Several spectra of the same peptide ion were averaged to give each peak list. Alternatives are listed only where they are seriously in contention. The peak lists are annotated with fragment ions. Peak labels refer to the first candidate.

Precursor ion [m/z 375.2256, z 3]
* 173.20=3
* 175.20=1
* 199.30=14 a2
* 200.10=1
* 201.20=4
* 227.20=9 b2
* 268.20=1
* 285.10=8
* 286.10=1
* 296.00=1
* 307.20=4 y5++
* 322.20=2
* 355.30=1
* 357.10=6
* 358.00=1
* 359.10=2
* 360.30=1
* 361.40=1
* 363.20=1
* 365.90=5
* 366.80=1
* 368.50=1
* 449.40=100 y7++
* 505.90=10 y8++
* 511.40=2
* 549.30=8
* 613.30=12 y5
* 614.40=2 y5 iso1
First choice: LIFHPLLDR (0.99)
Formula: C54H86N14O12
Calculated mass: 1122.6550 Da
Cleavages seen: 3 of 8
From protein: Probable cation-transporting ATPase C1672.11c (SPCC1672.11c, O74431)
Order not fixed by the main ion series: F3-H4, P5-R9

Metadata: organism=Schizosaccharomyces pombe. The data were collected using CID fragmentation. Fragments were measured at unit resolution, so match them within 0.5 m/z.